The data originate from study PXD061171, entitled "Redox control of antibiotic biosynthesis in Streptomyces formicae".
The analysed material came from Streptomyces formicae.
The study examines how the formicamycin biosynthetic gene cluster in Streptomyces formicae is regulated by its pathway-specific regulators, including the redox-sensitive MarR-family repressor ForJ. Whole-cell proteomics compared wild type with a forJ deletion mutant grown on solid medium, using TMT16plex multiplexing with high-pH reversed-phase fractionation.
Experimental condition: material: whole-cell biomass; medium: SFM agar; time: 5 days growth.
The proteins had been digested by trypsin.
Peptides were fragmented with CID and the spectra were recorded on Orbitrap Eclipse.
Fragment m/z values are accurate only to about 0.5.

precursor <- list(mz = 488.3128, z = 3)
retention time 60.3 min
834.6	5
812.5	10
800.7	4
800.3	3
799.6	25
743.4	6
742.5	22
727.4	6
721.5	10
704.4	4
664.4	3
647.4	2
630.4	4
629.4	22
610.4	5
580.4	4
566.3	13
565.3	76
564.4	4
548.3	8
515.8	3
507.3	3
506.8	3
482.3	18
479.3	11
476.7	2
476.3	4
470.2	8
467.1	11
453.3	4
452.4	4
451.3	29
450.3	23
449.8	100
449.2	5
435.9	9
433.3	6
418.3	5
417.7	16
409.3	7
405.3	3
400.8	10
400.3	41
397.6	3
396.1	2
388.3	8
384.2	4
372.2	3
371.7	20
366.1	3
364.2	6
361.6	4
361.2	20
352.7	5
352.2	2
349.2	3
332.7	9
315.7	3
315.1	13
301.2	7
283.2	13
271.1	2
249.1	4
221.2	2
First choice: [TMTpro]-QPVIGVNK[TMTpro] 99%
Modified residues: a TMTpro tag on the N-terminus and a TMTpro tag on K8
Molecular formula: C54[13C]14H117N13[15N]4O17
Calculated mass: 1461.9164 Da
Precursor error: +0.1 ppm
Share of listed intensity explained: 67%
Cleavages seen: 6 of 7
Measured neutral mass: 1461.917 Da
Order not shown by the fragments: P2-V3
Peak assignments: y2 2+ at 283.2, y4 2+ at 361.2, b4 2+ at 371.7, b5 2+ at 400.3, a1 at 405.3, y5 2+ at 417.7, b1 at 433.3, b6 2+ at 449.8, y1 at 451.3, y1 13C at 452.4, prec-H2O 3+ at 482.3, y7 2+ at 515.8, y2-NH3 at 548.3, y2 at 565.3, y2 13C at 566.3, b3 at 629.4, b3 13C at 630.4, y3-NH3 at 647.4, y3 at 664.4, y4 at 721.5, b4 at 742.5, b4 13C at 743.4, b5 at 799.6, y5 at 834.6